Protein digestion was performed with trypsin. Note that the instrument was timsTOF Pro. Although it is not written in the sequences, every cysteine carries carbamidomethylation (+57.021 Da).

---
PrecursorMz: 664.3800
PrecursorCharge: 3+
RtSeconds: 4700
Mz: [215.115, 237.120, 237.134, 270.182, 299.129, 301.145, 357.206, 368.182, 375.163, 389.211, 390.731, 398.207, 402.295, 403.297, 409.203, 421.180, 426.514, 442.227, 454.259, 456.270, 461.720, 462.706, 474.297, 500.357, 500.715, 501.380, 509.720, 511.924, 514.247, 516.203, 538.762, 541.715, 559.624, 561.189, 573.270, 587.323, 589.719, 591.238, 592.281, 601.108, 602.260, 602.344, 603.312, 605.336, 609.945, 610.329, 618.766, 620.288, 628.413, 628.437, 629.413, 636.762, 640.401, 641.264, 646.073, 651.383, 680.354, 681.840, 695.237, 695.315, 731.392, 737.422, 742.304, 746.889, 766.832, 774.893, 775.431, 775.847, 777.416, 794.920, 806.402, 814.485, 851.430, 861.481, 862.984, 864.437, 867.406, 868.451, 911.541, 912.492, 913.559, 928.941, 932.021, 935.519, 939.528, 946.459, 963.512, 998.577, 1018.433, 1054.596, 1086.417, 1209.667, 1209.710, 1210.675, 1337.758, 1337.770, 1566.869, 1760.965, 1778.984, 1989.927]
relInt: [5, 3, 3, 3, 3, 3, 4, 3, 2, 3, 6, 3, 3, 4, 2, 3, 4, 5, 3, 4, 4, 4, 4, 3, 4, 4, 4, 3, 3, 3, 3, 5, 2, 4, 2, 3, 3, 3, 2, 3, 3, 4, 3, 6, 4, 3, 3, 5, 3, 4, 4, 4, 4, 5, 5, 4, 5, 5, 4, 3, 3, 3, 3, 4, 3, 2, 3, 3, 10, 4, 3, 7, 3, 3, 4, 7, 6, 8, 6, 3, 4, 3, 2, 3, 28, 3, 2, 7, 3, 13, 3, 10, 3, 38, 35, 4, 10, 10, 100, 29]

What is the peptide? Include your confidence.
IVGGVLDKPGGSPWQVLLR
P(correct): 99%

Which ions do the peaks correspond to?
270.182 → b(3)
456.270 → y(7)++
500.357 → y(4)
605.336 → y(11)++
628.413 → y(5)
814.485 → y(6)
861.481 → y(16)++
911.541 → y(7)
939.528 → y(18)++
998.577 → y(8)
1209.667 → y(11)
1337.770 → y(12)
1760.965 → y(17)-H2O
1778.984 → y(17)

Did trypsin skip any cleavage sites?
There are none.

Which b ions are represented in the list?
b3.